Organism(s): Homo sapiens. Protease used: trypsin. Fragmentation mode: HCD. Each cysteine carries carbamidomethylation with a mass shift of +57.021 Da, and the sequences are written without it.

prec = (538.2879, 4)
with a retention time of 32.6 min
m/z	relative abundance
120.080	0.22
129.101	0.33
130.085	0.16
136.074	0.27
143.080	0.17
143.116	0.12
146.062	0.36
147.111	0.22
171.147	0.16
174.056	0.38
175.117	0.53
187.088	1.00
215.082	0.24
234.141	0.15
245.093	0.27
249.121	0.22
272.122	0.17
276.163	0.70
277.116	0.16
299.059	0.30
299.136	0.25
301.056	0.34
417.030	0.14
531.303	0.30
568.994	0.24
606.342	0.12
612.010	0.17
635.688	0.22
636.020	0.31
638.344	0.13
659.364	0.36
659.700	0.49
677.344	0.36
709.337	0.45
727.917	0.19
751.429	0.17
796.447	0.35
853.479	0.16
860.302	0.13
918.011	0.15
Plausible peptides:
* [+43.0058]-MAAEIHSRPQSSRPVLLSK | good
Molecular formula: C91H156N30O28S
Calculated mass: 2149.1426 Da
Explained intensity: 33%
Protein's organism: Homo sapiens
Order taken from the database: S7-L17
Fragment matches: 129.101 -> y1-H2O | 130.085 -> y1-NH3 | 147.111 -> y1 | 234.141 -> y2 | 272.122 -> int(AAE) | 531.303 -> y14 3+ | 568.994 -> y15 3+ | 612.010 -> y16 3+ | 635.688 -> y17 3+ | 636.020 -> y17 3+ 13C | 659.364 -> y18 3+ | 659.700 -> y18 3+ 13C | 727.917 -> y13 2+ | 796.447 -> y14 2+